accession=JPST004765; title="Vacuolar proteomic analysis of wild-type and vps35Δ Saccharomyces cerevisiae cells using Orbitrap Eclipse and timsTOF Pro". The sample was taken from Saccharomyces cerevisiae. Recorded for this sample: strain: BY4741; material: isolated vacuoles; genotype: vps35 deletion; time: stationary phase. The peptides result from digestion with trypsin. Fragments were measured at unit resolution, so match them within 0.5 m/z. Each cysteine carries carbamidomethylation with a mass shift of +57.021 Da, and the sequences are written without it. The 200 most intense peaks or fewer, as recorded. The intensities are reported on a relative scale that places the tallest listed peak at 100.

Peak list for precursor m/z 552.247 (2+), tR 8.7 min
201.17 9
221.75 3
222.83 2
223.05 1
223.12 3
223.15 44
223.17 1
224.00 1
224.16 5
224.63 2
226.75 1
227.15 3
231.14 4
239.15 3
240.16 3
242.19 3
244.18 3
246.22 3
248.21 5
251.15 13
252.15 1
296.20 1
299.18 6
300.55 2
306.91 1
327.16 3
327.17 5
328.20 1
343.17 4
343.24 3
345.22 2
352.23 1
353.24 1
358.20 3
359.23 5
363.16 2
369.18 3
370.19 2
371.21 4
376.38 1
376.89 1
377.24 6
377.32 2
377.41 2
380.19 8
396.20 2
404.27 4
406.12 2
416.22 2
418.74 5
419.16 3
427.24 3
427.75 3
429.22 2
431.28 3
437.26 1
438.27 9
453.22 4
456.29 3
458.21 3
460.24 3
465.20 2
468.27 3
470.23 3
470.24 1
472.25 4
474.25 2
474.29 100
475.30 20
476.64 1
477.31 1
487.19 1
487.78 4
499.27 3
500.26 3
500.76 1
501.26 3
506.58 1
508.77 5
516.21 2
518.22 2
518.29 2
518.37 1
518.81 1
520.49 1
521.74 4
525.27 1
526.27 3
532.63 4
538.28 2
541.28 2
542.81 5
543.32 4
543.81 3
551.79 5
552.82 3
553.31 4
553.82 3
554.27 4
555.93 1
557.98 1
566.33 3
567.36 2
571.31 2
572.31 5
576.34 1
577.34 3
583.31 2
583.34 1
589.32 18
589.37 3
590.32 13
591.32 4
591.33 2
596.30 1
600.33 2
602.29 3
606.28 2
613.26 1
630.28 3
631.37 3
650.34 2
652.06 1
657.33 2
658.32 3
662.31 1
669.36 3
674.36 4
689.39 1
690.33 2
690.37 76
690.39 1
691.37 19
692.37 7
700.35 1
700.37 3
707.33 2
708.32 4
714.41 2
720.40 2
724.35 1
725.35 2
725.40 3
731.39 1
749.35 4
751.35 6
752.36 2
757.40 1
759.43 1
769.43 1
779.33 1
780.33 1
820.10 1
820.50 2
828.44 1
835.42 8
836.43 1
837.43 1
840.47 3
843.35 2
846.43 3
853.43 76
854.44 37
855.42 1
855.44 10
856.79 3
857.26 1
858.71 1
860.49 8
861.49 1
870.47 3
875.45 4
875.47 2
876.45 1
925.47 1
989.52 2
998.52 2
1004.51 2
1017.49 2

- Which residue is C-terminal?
  Lysine, i.e. K.

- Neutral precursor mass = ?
  In daltons, 1102.479, from (m/z − 1.00728) × 2.

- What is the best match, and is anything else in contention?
  SYYTDPETK, almost certain, 99%

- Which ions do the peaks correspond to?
  * 223.15 = a2
* 231.14 = y2-NH3
* 248.21 = y2
* 251.15 = b2
* 359.23 = y3-H2O
* 377.24 = y3
* 396.20 = b3-H2O
* 456.29 = y4-H2O
* 474.29 = y4
* 475.30 = y4+i
* 572.31 = y5-NH3
* 589.32 = y5
* 630.28 = b5
* 690.37 = y6
* 835.42 = y7-H2O
* 853.43 = y7
* 854.44 = y7+i
* 998.52 = y8-H2O

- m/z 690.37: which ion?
  The peak at m/z 690.37 is the ion y6, which here means the last 6 residues (TDPETK), charge 1+.